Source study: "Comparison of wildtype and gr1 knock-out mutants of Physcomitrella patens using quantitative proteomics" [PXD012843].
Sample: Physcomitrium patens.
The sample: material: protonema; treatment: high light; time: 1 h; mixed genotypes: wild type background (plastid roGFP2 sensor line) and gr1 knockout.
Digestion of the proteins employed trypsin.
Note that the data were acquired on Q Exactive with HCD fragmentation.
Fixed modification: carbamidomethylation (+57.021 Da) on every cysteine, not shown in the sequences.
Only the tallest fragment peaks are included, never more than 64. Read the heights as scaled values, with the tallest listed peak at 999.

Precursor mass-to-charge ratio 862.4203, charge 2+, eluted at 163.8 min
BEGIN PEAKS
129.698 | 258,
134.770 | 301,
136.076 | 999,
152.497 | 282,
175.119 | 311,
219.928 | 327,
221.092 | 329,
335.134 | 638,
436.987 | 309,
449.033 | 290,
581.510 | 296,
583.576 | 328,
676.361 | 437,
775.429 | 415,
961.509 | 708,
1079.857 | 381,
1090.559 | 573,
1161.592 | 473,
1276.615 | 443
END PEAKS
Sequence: YGNLDAEWVSDIVSR [high, 99%]
Modifications: none
Mass error: +2.7 ppm
Bonds covered: 9 of 14
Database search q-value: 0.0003
Protein's organism: Physcomitrium patens
Order not fixed by the main ion series: Y1-G2, S10-S14
Fragment annotation: imm. Y = 136.076 | y1 = 175.119 | b2 = 221.092 | b3 = 335.134 | y6 = 676.361 | y7 = 775.429 | y8 = 961.509 | y9 = 1090.559 | y10 = 1161.592 | y11 = 1276.615